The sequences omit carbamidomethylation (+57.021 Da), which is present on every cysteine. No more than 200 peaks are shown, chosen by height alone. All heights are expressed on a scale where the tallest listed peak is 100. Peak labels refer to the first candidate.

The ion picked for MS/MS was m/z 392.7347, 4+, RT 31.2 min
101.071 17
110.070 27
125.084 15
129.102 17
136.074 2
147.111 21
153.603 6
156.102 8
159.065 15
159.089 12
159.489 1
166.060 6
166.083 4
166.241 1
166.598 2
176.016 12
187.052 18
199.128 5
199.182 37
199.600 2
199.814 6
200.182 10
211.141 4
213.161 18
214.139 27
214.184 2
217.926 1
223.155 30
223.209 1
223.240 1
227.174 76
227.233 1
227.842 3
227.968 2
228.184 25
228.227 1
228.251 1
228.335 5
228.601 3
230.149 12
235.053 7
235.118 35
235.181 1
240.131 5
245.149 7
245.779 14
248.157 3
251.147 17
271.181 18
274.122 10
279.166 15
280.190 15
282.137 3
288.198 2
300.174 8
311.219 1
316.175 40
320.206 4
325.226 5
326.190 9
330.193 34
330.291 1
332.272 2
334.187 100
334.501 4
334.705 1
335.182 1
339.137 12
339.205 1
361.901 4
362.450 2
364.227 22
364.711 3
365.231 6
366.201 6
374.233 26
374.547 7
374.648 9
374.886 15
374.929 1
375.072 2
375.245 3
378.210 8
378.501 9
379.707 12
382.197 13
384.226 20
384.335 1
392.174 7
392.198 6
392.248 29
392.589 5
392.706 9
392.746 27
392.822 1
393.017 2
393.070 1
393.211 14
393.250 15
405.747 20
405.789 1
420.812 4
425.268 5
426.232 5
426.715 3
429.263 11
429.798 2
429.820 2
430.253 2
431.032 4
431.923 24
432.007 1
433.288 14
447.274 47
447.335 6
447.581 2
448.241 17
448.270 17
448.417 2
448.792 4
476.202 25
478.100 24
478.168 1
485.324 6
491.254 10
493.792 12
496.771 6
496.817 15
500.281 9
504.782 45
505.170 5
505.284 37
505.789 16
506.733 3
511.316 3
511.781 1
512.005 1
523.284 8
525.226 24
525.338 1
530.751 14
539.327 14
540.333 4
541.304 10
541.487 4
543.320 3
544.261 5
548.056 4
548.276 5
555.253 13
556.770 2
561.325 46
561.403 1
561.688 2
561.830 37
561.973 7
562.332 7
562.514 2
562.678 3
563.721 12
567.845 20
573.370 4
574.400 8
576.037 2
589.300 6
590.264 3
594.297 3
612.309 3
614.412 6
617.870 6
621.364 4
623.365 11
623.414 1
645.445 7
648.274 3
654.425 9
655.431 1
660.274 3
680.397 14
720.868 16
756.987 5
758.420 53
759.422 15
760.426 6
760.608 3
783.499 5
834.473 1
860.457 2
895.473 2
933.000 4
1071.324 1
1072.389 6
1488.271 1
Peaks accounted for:
147.11,y1
248.16,y2
491.25,y4
548.28,y5
758.42,y7
379.71,y7 2+
895.47,y8
448.24,y8 2+
504.78,y9 2+
561.33,y10 2+
374.55,y10 3+
617.87,y11 2+
235.12,b2
334.19,b3
447.27,b4
405.75,b7 2+
539.33,b10 2+
567.85,b11 2+
129.10,y1-H2O
230.15,y2-H2O
316.18,b3-H2O
429.26,b4-H2O
612.31,internal PLGGWT
110.07,H immonium
159.09,W immonium
505.28,y9 2+ 13C
505.79,y9 2+ 13C2
561.83,y10 2+ 13C
562.33,y10 2+ 13C2
759.42,y7 13C
760.43,y7 13C2
Suggested sequence: HPVLLLHPLGGWTK
Est. probability: 99%
Modified residues: none
Elemental formula: C76H118N20O16
Calculated monoisotopic mass: 1566.9035 Da
Precursor mass error: +4.0 ppm
Share of listed intensity explained: 36%
Bond coverage: 11 of 13
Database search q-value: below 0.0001
From protein: Bifunctional 3'-phosphoadenosine 5'-phosphosulfate synthase 2 (PAPSS2, O95340)
Position in protein: 436-449
Residues whose order the peaks leave open: H1-P2, P8-L9

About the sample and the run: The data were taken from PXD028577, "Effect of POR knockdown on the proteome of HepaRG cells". The sample derives from Homo sapiens. Sample conditions: strain: HepaRG; material: differentiated HepaRG cells. Digestion of the proteins employed trypsin. Instrument = 6550 iFunnel Q-TOF LC/MS.